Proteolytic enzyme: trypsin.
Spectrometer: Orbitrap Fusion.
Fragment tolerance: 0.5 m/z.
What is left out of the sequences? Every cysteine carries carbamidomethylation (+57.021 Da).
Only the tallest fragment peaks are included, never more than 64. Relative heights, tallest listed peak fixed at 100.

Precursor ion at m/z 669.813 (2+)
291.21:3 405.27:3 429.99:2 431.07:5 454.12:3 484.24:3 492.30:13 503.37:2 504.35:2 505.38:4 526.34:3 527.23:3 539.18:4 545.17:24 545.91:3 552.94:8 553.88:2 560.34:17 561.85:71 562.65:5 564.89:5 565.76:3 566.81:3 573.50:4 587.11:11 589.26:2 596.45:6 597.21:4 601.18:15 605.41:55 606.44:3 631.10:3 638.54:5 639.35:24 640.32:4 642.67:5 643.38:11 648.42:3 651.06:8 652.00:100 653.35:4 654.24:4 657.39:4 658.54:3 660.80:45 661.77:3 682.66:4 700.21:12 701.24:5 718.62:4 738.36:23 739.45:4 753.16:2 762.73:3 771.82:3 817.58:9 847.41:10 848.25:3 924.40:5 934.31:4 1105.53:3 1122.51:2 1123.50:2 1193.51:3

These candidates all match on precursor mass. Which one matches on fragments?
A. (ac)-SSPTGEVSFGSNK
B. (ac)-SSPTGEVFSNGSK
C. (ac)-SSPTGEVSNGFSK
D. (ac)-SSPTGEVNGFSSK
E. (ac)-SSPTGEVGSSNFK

(ac)-SSPTGEVFSNGSK, listed as B. Counting the matched b and y ions gives 10 for A, 14 for B, 9 for C, 9 for D and 8 for E.

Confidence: firm, 99%
Explained peaks:
m/z 291.21: y3
m/z 405.27: y4
m/z 454.12: b5-H2O
m/z 492.30: y5
m/z 552.94: y11-H2O²⁺
m/z 561.85: y11²⁺
m/z 601.18: b6
m/z 605.41: y12²⁺
m/z 639.35: y6
m/z 640.32: y6 isotope
m/z 660.80: precursor-H2O²⁺
m/z 700.21: b7
m/z 701.24: b7 isotope
m/z 738.36: y7
m/z 739.45: y7 isotope
m/z 847.41: b8
m/z 848.25: b8 isotope
m/z 924.40: y9
m/z 934.31: b9
m/z 1122.51: y11